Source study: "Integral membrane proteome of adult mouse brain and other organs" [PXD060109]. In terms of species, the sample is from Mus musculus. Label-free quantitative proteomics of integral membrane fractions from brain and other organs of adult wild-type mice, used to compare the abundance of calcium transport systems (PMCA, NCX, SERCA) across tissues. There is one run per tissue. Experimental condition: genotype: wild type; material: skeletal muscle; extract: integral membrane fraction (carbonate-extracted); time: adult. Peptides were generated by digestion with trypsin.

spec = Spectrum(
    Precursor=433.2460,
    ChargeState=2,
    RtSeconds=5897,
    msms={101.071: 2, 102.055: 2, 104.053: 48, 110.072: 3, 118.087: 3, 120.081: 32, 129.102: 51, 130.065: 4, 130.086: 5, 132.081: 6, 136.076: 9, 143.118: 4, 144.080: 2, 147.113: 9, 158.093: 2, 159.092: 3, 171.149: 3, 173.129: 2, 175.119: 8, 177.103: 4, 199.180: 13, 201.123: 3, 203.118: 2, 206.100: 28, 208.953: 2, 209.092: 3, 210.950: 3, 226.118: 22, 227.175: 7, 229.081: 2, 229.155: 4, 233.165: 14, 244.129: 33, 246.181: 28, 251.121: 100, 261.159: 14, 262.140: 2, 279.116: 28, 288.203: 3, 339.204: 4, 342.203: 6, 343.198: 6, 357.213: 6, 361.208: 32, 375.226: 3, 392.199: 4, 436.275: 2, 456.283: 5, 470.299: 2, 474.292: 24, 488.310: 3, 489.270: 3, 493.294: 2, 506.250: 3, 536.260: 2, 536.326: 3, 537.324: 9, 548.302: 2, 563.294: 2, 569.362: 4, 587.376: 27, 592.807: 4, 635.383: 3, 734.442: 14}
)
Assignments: a2 = 251.121 | immonium M = 104.053 | internal DK = 244.129 | immonium F = 120.081 | y3 = 361.208 | b2 = 279.116 | y2 = 246.181 | y5 = 587.376 | y4 = 474.292 | internal FI-CO = 233.165 | y6 = 734.442 | internal FI = 261.159 | internal II-CO = 199.180 | internal II = 227.175 | internal IID = 342.203 | internal IDK = 357.213 | y3-H2O = 343.198 | y4-H2O = 456.283 | b3 = 392.199 | y5-H2O = 569.362 | y2-NH3 = 229.155 | internal FIID = 489.270 | y1 = 118.087 | internal IIDK = 470.299
Candidate peptides:
- MFIIDKV (0.50)
- MFILDKV (0.50)
Leucine and isoleucine cannot be told apart here.
Measured neutral mass: 864.477 Da